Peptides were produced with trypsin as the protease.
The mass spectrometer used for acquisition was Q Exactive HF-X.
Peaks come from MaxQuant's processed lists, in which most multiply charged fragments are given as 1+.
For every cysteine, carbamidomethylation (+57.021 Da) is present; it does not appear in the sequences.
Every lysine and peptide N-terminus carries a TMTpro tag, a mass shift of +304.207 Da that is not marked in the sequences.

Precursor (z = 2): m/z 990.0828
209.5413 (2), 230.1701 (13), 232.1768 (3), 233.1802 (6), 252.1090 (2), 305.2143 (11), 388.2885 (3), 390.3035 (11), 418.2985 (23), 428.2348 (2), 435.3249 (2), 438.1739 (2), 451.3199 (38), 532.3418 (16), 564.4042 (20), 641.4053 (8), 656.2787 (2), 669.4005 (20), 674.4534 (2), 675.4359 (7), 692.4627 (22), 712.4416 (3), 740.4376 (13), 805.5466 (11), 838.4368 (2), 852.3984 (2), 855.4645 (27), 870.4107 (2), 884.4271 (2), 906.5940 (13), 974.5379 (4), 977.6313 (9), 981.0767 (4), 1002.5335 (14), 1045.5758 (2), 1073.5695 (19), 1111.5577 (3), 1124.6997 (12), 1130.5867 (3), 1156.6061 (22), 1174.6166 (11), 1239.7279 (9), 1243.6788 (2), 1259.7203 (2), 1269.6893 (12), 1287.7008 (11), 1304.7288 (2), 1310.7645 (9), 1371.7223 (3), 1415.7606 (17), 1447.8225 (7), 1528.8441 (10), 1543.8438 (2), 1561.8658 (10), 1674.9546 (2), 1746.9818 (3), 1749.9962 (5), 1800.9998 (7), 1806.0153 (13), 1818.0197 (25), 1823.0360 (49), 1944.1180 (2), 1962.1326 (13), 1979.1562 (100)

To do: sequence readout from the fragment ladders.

For precursor m/z 990.0828 and charge 2+: neutral mass 1978.151 Da.

y fragments, read from the C-terminus, starting with one water and one proton (19.018):
y1 451.3199: +432.3021 = K(+304.21)
y2 564.4042: +113.0843 = L/I
y3 692.4627: +128.0585 = Q
y4 805.5466: +113.0839 = L/I
y5 906.5940: +101.0474 = T
y6 977.6313: +71.0373 = A
y7 1124.6997: +147.0684 = F
y8 1239.7279: +115.0282 = D
y9 1310.7645: +71.0366 = A
y10 1447.8225: +137.0580 = H
y11 1561.8658: +114.0433 = N
From the final y ion to the whole peptide (MH+): 417.29 = L/I with the terminal +304.21

b series read N-terminus first; origin at a proton (1.007):
b1 418.2985: +417.2912 = L/I with the terminal +304.21
b2 532.3418: +114.0433 = N
b3 669.4005: +137.0587 = H
b4 740.4376: +71.0371 = A
b5 855.4645: +115.0269 = D
b6 1002.5335: +147.0690 = F
b7 1073.5695: +71.0360 = A
b8 1174.6166: +101.0471 = T
b9 1287.7008: +113.0842 = L/I
b10 1415.7606: +128.0598 = Q
b11 1528.8441: +113.0835 = L/I
The whole peptide (MH+ - H2O) lies 432.30 above the last b ion, matching K(+304.21)

The sequence assigned to this spectrum is INHADFATIQIK, and its computed mass is 1978.150 Da. Caveat: nothing in these steps tells L from I.

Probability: 0.99
Peak annotations:
mz,ion
252.1090,internal NH
305.2143,tag ion
390.3035,a1
418.2985,b1
438.1739,internal NHAD
451.3199,y1
532.3418,b2
564.4042,y2
641.4053,a3
669.4005,b3
674.4534,y3-H2O
675.4359,y3-NH3
692.4627,y3
712.4416,a4
740.4376,b4
805.5466,y4
838.4368,b5-NH3
855.4645,b5
906.5940,y5
974.5379,a6
977.6313,y6
981.0767,p-H2O++
1002.5335,b6
1045.5758,a7
1073.5695,b7
1124.6997,y7
1156.6061,b8-H2O
1174.6166,b8
1239.7279,y8
1269.6893,b9-H2O
1287.7008,b9
1310.7645,y9
1415.7606,b10
1447.8225,y10
1528.8441,b11
1543.8438,y11-H2O
1561.8658,y11
1979.1562,p